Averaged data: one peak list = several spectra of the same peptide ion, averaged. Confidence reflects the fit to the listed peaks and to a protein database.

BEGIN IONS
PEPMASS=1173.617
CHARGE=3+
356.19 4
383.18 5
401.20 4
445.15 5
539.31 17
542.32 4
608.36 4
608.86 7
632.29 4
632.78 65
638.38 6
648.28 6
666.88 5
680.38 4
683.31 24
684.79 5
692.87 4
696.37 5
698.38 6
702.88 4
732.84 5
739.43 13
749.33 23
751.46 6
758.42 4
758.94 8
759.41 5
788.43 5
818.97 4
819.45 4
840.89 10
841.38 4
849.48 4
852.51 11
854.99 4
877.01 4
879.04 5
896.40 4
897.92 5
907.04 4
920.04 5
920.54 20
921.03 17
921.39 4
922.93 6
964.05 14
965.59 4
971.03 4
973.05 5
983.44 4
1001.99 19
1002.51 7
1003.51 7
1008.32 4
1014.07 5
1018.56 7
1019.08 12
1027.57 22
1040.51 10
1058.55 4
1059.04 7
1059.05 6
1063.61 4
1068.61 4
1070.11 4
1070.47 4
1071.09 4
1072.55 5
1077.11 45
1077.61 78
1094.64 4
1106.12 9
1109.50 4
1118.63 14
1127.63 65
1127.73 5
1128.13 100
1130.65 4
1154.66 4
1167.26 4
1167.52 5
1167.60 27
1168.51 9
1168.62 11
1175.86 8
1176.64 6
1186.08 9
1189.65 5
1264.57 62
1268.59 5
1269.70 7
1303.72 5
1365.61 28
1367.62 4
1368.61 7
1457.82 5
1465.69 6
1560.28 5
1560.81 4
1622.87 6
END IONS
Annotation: 1128.13 b23^2, 1077.61 b22^2, 632.78 y11^2, 1264.57 y11, 1365.61 y12, 1167.60 precursor-H2O^3, 683.31 y12^2, 749.33 y6, 1019.08 b21-H2O^2, 840.89 y15^2, 1018.56 b11, 1002.51 y18^2, 1176.64 b24^2, 648.28 y5, 1059.05 y19^2, 383.18 b4-H2O, 920.04 b19^2, 696.37 b7, 732.84 y13^2, 1303.72 b27-NH3^2, 1167.52 y10, 896.40 y7, 841.38 y15^2 M+1, 1070.47 y9, 758.42 b16^2, 1068.61 b22-H2O^2, 401.20 b4, 983.44 y8, 692.87 b15-H2O^2
First choice: DVSVPVVGGHAGITILPLLSQ[+0.9840]VTPPSSFTQDETR (90%)
Calculated monoisotopic mass: 3517.8304 Da | Bond coverage: 15 of 33 | Order not shown by the fragments: D1-V4, P5-V7, G8-A11, G12-I15, P17-L19, S20-Q21, Q30-R34

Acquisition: The sample is from Zea mays. Fragmentation mode: CID.